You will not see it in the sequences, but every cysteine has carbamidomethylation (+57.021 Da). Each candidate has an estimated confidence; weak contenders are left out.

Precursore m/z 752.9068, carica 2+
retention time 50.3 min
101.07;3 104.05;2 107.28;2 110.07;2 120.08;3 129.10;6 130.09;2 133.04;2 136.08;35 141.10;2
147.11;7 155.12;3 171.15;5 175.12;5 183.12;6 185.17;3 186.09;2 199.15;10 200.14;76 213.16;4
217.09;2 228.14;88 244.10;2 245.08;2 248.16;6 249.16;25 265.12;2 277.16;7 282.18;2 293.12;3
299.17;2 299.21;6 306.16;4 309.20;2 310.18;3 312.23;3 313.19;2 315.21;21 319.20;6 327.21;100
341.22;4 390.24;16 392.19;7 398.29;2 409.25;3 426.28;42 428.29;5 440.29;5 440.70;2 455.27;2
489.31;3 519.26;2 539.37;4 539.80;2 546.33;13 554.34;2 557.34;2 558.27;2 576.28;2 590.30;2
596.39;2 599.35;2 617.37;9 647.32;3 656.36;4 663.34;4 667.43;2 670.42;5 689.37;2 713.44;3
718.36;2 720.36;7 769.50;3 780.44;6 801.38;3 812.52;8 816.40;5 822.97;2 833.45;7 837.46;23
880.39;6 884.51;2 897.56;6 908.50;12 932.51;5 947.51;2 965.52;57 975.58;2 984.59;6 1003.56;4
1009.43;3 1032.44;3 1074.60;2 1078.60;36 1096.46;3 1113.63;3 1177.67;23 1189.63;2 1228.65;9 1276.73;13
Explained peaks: 147.11 [y1], 315.21 [y3], 428.29 [y4], 557.34 [y5], 670.42 [y6], 769.50 [y7], 897.56 [y9], 984.59 [y10], 1113.63 [y11], 1228.65 [y12], 277.16 [b2], 392.19 [b3], 129.10 [y1-H2O], 130.09 [y1-NH3], 200.14 [y2-H2O], 249.16 [a2], 136.08 [immonium Y]
Rank 1: YLDESGAVLEIPAK
Match confidence: 99%
Monoisotopic mass: 1503.7821 Da | Error: +11.3 ppm | Explained intensity: 25% | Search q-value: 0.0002 | Protein: D-alanine--D-alanine ligase (ddl, A0AAW9K9A8) | Residues: 253-266 | Organism: Carnobacterium maltaromaticum | Measured neutral mass: 1503.799 Da | Order not fixed by the main ion series: Y1-L2, G6-A7, P12-A13
Likely co-fragmented peptide: NIVVIGAGYAGVAATK (2+, m/z 752.44): 228.14 [b2], 248.16 [y2], 319.20 [y3], 327.21 [b3], 390.24 [y4], 426.28 [b4], 489.31 [y5], 539.37 [b5], 546.33 [y6], 596.39 [b6], 617.37 [y7], 667.43 [b7], 780.44 [y8], 837.46 [y9], 908.50 [y10], 965.52 [y11], 1078.60 [y12], 1177.67 [y13]

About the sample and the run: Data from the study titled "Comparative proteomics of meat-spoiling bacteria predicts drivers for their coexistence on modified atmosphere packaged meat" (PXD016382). The sample: material: bacterial cells; medium: meat simulation medium; time: exponential growth phase. Digested with trypsin. MS instrument: Q Exactive HF-X | fragmentation: HCD.